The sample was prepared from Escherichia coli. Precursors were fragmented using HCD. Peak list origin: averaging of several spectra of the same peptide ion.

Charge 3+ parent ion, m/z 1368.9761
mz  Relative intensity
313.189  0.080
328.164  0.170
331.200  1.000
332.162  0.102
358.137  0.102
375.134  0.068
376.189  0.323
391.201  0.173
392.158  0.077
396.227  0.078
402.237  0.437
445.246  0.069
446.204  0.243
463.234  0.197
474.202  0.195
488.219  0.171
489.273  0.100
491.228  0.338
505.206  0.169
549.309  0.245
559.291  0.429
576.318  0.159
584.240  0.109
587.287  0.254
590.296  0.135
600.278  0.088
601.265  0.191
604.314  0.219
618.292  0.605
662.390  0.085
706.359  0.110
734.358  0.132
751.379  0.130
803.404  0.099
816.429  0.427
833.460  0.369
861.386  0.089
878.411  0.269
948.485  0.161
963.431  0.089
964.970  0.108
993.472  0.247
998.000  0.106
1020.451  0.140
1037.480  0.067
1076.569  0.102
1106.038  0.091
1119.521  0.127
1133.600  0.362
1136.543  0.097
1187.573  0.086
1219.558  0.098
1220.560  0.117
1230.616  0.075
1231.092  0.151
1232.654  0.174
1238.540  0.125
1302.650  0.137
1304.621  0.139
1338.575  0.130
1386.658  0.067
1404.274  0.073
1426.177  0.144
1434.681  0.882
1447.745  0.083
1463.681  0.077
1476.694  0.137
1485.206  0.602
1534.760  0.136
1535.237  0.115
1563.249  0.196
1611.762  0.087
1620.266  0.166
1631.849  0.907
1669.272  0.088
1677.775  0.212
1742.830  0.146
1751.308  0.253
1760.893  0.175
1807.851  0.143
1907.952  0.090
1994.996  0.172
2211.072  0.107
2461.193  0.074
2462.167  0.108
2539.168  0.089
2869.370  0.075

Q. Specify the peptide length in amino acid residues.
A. Its length is 38 residues.

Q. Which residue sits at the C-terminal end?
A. K, that is, lysine.

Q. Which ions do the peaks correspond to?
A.
y3 +PSK 331.200
y4 +A 402.237
y5 +F 549.309
y6 +I 662.390
y8 +GN 833.460
y9 +D 948.485
y10 +K 1076.569
y11 +G 1133.600
y14 +SQV 1447.745
y16 +PS 1631.849
y16²⁺ 816.429
y17 +E 1760.893
y18 +F 1907.952
y19 +S 1994.996
y19²⁺ 998.000
y21 +SE 2211.072
y21²⁺ 1106.038
y22²⁺ +Y 1187.573
y23 +S 2461.193
y23²⁺ 1231.092
y24²⁺ +F 1304.621
y26²⁺ +PY 1434.681
y27²⁺ +T 1485.206
y29²⁺ +GV 1563.249
y30²⁺ +N 1620.266
y31²⁺ +D 1677.775
y32²⁺ +F 1751.308
y33²⁺ +L 1807.851
b4 328.164
b5 +Y 491.228
b6 +L 604.314
b7 +F 751.379
b10 +DNG 1037.480
b11 +V 1136.543
y3-H2O 313.189
y26-NH3²⁺ 1426.177
y27-NH3²⁺ 1476.694
y30-NH3²⁺ 1611.762
y31-NH3²⁺ 1669.272
b5-NH3 474.202
b6-NH3 587.287
b7-NH3 734.358
b9-NH3 963.431
b10-NH3 1020.451
b11-NH3 1119.521
b12-NH3 1220.560
a5 463.234
a6 576.318
internal-LFD 376.189
internal-NYL 391.201
y23 13C 2462.167

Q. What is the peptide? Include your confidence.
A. {"GGVNYLFDNGVTPYFSYSESFEPSSQVGKDGNIFAPSK": 0.99}

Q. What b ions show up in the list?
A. b4, b5, b6, b7, b10 and b11.